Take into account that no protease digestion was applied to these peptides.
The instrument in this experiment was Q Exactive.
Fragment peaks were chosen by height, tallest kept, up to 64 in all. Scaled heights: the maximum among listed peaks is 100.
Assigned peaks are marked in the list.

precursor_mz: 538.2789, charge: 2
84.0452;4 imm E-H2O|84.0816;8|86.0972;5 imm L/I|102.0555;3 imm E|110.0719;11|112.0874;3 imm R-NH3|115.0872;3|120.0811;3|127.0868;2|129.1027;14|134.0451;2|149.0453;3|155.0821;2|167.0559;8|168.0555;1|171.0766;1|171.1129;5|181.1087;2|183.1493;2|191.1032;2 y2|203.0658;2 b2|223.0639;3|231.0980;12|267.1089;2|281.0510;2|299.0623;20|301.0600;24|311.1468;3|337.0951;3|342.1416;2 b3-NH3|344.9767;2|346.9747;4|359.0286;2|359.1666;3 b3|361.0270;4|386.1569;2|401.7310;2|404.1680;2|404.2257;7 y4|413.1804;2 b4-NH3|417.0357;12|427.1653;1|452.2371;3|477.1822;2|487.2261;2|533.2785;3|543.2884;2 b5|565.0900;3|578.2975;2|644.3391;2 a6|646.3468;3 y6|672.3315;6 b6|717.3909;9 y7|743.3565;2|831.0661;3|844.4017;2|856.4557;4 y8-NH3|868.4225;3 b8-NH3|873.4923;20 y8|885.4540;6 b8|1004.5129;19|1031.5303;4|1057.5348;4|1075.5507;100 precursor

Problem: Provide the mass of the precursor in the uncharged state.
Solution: By the relation M = (m/z − 1.00728) × 2, M is 1074.543 Da.

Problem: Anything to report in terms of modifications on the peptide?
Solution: None to report.

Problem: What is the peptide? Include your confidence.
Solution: SDRAIEGRTA, probability 99%